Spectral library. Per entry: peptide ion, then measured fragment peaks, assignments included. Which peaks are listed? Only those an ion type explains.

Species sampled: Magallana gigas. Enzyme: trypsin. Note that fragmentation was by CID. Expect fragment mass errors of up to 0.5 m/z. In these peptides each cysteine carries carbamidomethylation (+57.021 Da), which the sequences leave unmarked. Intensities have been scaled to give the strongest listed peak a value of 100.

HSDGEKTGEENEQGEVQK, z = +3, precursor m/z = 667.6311
374.31	10	y3
560.31	21	y5
561.31	8	y5 isotope
648.52	19	b12-H2O^2
654.32	10	b6
661.69	25	precursor-H2O^3
688.40	18	y6
721.35	9	b13^2
738.67	9	y13^2
814.57	30	b15^2
817.38	11	y7
831.63	37	y15^2
855.08	16	b16-H2O^2
863.78	12	b16^2
889.09	52	y16^2
919.14	17	b17-H2O^2
928.09	25	b17^2
931.51	19	y8
932.60	100	y17^2
1060.57	11	y9
Confidence: 0.99

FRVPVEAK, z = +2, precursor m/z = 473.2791
218.19	35	y2
399.96	10	y7^2
464.46	59	precursor-H2O^2
500.24	18	b4
599.43	22	b5
642.43	8	y6
728.45	100	b6
729.46	36	b6 isotope
798.39	10	y7
799.48	27	b7
800.49	12	b7 isotope
Confidence: 0.99

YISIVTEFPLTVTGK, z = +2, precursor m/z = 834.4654
346.26	11	b3-H2O
459.20	14	b4-H2O
558.26	15	b5-H2O
576.30	11	b5
659.43	9	b6-H2O
687.47	11	y13-H2O^2
715.39	57	y7
716.43	23	y7 isotope
788.34	23	b7-H2O
806.37	22	b7
807.31	14	b7 isotope
825.51	27	precursor-H2O^2
862.45	90	y8
863.46	42	y8 isotope
935.42	17	b8-H2O
936.44	9	b8-H2O isotope
953.43	12	b8
991.47	38	y9
992.47	22	y9 isotope
1092.51	100	y10
1093.51	64	y10 isotope
1191.58	48	y11
1192.56	32	y11 isotope
1304.78	8	y12
1391.70	20	y13
1392.69	16	y13 isotope
Confidence: 0.99